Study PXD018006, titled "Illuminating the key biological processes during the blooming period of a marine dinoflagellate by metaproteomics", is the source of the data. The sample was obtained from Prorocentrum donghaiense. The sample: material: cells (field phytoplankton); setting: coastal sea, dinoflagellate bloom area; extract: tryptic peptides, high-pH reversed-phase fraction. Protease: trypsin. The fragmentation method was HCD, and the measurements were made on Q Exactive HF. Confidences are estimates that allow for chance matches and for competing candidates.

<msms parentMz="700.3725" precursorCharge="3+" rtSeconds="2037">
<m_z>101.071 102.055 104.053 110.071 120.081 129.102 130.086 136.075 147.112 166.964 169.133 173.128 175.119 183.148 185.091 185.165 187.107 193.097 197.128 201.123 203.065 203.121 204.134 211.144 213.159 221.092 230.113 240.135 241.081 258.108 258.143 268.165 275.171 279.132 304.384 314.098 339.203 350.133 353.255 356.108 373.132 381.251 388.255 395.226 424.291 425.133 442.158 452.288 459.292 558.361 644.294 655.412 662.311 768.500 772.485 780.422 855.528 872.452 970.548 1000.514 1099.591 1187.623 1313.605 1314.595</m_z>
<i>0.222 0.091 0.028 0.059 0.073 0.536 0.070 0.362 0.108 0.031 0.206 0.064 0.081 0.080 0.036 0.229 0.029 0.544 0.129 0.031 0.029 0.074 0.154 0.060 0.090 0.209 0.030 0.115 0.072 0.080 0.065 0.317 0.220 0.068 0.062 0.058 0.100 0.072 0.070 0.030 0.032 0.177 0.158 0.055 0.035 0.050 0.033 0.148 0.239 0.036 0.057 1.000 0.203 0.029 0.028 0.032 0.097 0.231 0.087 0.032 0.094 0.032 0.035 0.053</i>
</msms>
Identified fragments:
y1 147.112
y2 204.134
y3 275.171
y4 388.255
y5 459.292
y6 558.361
y7 655.412
y8 768.500
y9 855.528
y10 970.548
y11 1099.591
b2 221.092
b3 350.133
b6 662.311
b8 872.452
b9 1000.514
y1-H2O 129.102
y1-NH3 130.086
y2-NH3 187.107
y3-NH3 258.143
b6-H2O 644.294
b12-H2O 1313.605
b12-NH3 1314.595
a2 193.097
int(PV-CO) 169.133
int(SI-CO) 173.128
int(PI-CO) 183.148
int(PS) 185.091
int(PV) 197.128
int(SI) 201.123
int(DS) 203.065
int(PI) 211.144
int(QE-CO) 230.113
int(QE) 258.108
int(PVA) 268.165
int(PIQ) 339.203
int(QED) 373.132
int(IPVA) 381.251
int(PSPI) 395.226
int(PVALA) 452.288
imm(Q) 101.071
imm(E) 102.055
imm(Y) 136.075
Hits:
1. GYEKPSPIQEDSIPVALAGK | 99%
PTMs: none
Formula: C94H151N23O31
Share of listed intensity explained: 83%
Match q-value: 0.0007